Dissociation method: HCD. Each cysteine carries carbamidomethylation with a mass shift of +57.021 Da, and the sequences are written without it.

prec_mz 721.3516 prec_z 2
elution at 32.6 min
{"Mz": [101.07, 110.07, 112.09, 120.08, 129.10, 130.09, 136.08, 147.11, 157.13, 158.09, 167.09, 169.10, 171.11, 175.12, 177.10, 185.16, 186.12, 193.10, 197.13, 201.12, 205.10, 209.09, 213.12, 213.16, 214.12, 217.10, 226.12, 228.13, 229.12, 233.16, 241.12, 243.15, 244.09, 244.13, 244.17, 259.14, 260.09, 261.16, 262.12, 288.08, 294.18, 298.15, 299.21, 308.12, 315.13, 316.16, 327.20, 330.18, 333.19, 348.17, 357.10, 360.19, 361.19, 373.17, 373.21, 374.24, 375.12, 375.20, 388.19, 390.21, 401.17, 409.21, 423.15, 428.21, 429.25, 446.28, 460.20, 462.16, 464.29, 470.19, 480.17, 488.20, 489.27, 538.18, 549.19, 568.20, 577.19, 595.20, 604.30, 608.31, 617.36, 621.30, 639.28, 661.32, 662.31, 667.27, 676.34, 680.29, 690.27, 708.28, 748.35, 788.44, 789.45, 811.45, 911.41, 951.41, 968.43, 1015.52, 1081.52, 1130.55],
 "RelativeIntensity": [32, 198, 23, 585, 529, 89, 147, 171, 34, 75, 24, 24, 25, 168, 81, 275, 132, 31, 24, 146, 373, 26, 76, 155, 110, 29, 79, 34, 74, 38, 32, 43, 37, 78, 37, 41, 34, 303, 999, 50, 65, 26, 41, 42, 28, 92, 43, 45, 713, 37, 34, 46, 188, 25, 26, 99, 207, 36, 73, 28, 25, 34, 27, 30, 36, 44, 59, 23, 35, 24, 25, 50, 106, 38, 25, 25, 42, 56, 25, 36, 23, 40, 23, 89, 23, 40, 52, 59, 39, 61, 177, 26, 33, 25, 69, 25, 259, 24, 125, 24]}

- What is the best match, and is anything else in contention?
  FGGVIGYSGDDINK
Assignment confidence: 99%

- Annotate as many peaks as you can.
  120.08: immonium F, 129.10: y1-H2O, 130.09: y1-NH3, 136.08: immonium Y, 147.11: y1, 171.11: internal-IG, 177.10: a2, 185.16: internal-VI-CO, 201.12: internal-DI-CO, 205.10: b2, 213.16: internal-VI, 214.12: internal-GGV, 228.13: internal-IN, 229.12: internal-DI, 243.15: y2-H2O, 244.13: y2-NH3, 260.09: internal-SGD, 261.16: y2, 262.12: b3, 288.08: internal-GDD, 308.12: internal-GYS, 327.20: internal-GGVI, 333.19: a4, 361.19: b4, 374.24: y3, 375.12: internal-SGDD, 401.17: internal-GDDI, 423.15: internal-YSGD, 489.27: y4, 604.30: y5, 661.32: y6, 676.34: b7-H2O, 748.35: y7, 911.41: y8, 951.41: y9-NH3, 968.43: y9, 1081.52: y10

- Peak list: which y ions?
  y1, y2, y3, y4, y5, y6, y7, y8, y9 and y10.

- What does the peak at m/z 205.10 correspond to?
  m/z 205.10 represents b2, namely the first 2 residues (FG), charge 1+.

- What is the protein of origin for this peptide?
  Dolichyl-diphosphooligosaccharide--protein glycosyltransferase subunit STT3B (STT3B, Q8TCJ2), residues 661 to 674.